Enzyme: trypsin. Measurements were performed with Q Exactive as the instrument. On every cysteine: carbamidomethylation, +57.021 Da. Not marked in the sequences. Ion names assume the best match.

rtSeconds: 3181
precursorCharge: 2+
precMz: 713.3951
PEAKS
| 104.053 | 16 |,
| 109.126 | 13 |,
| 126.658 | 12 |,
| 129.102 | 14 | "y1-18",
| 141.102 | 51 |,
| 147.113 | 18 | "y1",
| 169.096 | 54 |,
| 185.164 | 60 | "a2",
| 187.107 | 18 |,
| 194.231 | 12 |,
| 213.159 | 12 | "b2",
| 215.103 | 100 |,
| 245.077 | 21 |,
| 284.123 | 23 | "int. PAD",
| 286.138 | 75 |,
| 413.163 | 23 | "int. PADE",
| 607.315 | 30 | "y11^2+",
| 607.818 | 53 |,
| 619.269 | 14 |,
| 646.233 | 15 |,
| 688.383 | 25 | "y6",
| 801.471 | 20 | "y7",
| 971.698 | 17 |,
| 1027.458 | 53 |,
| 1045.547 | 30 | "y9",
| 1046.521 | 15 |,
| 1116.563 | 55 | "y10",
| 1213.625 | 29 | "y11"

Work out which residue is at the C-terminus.
Lysine [K].

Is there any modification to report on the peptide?
Negative.

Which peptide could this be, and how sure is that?
IVPADELVEEALK
Assignment confidence: 99%

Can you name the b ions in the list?
b2.